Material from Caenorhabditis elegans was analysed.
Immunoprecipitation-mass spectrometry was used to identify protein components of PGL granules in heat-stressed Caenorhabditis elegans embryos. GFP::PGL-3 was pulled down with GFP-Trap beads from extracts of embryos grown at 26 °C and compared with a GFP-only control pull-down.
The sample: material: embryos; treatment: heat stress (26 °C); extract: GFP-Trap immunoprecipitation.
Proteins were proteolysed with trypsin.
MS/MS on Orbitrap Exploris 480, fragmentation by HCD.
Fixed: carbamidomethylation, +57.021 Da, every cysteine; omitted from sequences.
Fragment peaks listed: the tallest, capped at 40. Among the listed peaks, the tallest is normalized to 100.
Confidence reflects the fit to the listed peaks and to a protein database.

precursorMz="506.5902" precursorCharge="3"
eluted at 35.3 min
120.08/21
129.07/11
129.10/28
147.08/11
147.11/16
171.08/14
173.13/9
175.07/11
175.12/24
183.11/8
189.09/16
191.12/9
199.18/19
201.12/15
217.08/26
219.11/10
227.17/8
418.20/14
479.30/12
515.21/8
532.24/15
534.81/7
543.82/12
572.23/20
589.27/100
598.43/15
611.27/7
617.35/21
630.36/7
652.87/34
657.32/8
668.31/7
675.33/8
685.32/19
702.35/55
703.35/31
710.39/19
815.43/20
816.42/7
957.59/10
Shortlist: {"SSGSVDGIIIGNGADR": "90%"}
Chemical formula: C61H104N20O25
Calculated monoisotopic mass: 1516.7481 Da
Error: +0.4 ppm
Intensity explained: 48%
Bond coverage: 7 of 15
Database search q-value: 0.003
Residues whose order the peaks leave open: G3-I8, G13-D15
Marked peaks:
120.08/21 (?)
129.07/11 (int GA)
129.10/28 (?)
147.08/11 (a2)
147.11/16 (?)
171.08/14 (?)
173.13/9 (?)
175.07/11 (b2)
175.12/24 (y1)
183.11/8 (?)
189.09/16 (?)
191.12/9 (?)
199.18/19 (int II-CO)
201.12/15 (?)
217.08/26 (?)
219.11/10 (?)
227.17/8 (int II)
418.20/14 (y4)
479.30/12 (?)
515.21/8 (b6-H2O)
532.24/15 (y5)
534.81/7 (?)
543.82/12 (?)
572.23/20 (b7-H2O)
589.27/100 (y6)
598.43/15 (?)
611.27/7 (?)
617.35/21 (?)
630.36/7 (?)
652.87/34 (?)
657.32/8 (?)
668.31/7 (?)
675.33/8 (?)
685.32/19 (b8-H2O)
702.35/55 (y7)
703.35/31 (?)
710.39/19 (?)
815.43/20 (y8)
816.42/7 (b9)
957.59/10 (?)